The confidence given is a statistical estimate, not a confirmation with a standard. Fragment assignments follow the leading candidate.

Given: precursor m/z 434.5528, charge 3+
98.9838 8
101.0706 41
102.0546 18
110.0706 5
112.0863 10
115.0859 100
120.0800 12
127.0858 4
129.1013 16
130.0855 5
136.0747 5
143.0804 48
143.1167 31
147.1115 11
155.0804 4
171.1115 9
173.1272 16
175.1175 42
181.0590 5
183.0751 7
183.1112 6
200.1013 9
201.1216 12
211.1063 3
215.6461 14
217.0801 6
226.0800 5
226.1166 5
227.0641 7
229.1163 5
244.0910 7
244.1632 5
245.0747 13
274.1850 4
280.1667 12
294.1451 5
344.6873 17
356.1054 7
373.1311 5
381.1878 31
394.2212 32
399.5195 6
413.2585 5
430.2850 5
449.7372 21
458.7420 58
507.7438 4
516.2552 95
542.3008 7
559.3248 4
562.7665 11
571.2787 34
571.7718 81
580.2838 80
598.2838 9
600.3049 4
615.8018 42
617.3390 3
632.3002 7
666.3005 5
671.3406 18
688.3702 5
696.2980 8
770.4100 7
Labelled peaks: 175.12 y1 +R; 430.29 y3 +VR; 215.65 y3++; 559.32 y4 +E; 280.17 y4++; 688.37 y5 +E; 344.69 y5++; 394.22 y6++ +V; 458.74 y7++ +E; 516.26 y8++ +D; 580.28 y9++ +Q; 615.80 y10++ +A; 143.08 b2 +AA; 413.26 y3-NH3; 542.30 y4-NH3; 671.34 y5-NH3; 770.41 y6-NH3; 449.74 y7-H2O++; 507.74 y8-NH3++; 571.28 y9-H2O++; 571.77 y9-NH3++; 115.09 a2; 200.10 internal AQ; 201.12 internal EV-CO; 211.11 internal EV-H2O; 217.08 internal DE-CO; 227.06 internal DE-H2O; 229.12 internal EV; 244.09 internal QD; 245.07 internal DE; 373.13 internal QDE; 101.07 imm Q; 102.05 imm E; 112.09 imm R-NH3
Suggested sequence: AAQDEVEEVRR
Confidence: 0.99
Also possible: none
Modifications: none
Theoretical neutral mass: 1300.6371 Da
Error: -0.4 ppm
Cleavages seen: 9 of 10
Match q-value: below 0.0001
Protein match: Huntingtin-interacting protein 1 (HIP1, A0A671WX58)
Measured neutral mass: 1300.637 Da
Residues the ladder does not order: V9-R10

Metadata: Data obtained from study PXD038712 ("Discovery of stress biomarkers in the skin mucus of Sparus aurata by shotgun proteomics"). The sample is from Sparus aurata. Sample details: material: skin mucus; treatment: hypoxia. The protease used was trypsin. Acquisition instrument: Q Exactive.